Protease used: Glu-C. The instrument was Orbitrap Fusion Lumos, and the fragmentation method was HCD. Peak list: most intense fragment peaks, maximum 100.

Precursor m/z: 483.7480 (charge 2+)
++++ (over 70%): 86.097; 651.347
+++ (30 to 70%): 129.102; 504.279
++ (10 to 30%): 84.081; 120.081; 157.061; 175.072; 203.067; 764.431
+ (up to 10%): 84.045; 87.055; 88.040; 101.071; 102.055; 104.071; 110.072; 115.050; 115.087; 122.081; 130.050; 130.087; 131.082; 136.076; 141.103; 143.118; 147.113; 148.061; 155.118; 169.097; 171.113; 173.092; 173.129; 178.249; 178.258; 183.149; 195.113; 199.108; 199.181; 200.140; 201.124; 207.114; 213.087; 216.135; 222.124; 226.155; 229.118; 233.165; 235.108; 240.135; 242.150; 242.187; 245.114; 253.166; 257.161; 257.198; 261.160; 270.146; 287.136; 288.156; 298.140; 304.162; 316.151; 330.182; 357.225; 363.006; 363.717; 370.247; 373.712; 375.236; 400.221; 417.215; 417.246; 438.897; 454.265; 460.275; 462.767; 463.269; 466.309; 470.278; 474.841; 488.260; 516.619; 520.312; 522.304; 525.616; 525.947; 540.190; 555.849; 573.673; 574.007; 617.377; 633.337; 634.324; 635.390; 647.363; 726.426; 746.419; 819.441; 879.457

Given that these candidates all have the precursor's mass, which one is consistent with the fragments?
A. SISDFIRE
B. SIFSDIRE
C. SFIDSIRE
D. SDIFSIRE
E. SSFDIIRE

Candidate D. In terms of matched b and y ions, the counts are 7 for A, 6 for B, 7 for C, 10 for D and 6 for E.

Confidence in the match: 0.99
Peak labels: 148.061 is y1 +E; 304.162 is y2 +R; 417.246 is y3 +I; 504.279 is y4 +S; 651.347 is y5 +F; 764.431 is y6 +I; 879.457 is y7 +D; 203.067 is b2 +SD; 316.151 is b3 +I; 819.441 is b7; 130.050 is y1-H2O; 287.136 is y2-NH3; 400.221 is y3-NH3; 633.337 is y5-H2O; 634.324 is y5-NH3; 746.419 is y6-H2O; 373.712 is y6-H2O²⁺; 298.140 is b3-H2O; 175.072 is a2; 288.156 is a3; 173.129 is internal SI-CO; 201.124 is internal SI; 207.114 is internal FS-CO; 229.118 is internal DI; 233.165 is internal IF-CO; 235.108 is internal FS; 261.160 is internal IF; 357.225 is internal SIR; 84.045 is immonium E-H2O; 86.097 is immonium L/I; 88.040 is immonium D; 102.055 is immonium E; 120.081 is immonium F